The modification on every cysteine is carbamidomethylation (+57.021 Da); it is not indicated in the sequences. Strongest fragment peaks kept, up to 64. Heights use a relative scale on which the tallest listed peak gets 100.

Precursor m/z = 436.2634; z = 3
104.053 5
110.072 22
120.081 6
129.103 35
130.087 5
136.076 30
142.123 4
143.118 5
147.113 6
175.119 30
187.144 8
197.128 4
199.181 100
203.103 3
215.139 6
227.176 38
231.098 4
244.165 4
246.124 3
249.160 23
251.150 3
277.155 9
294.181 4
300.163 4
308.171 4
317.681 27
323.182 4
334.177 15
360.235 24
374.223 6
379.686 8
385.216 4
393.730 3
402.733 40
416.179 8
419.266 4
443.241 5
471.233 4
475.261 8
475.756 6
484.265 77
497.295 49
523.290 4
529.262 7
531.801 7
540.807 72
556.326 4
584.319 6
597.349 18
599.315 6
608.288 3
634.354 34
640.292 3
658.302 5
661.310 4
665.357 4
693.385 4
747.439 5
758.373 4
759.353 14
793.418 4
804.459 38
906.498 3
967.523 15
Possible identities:
#1 LLLYGLHHGKR	secure, 99%
Mods: none
Elemental formula: C61H99N19O13
Error: +1.1 ppm
Share of listed intensity explained: 75%
Bond coverage: 9 of 10
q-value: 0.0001
Protein match: Tenascin-X (TNXB, P22105)
Position in protein: 1842-1852
Species: Homo sapiens
Precursor neutral mass: 1305.768 Da
Residues whose order the peaks leave open: G9-K10
Matched peaks:
- 175.12: y1
- 360.24: y3
- 497.30: y4
- 634.35: y5
- 317.68: y5++
- 747.44: y6
- 374.22: y6++
- 804.46: y7
- 402.73: y7++
- 967.52: y8
- 484.27: y8++
- 323.18: y8+++
- 540.81: y9++
- 597.35: y10++
- 227.18: b2
- 475.76: y8-NH3++
- 199.18: a2
- 249.16: LY-CO internal
- 251.15: LH internal
- 277.16: LY internal
- 308.17: GLH internal
- 334.18: LYG internal
- 471.23: YGLH internal
- 110.07: immonium H
- 136.08: immonium Y

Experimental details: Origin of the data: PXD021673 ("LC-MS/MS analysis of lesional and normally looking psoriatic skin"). The sample under study is from Homo sapiens. The protease used was trypsin. The peptide ions were fragmented by HCD; the mass spectrometer was Q Exactive.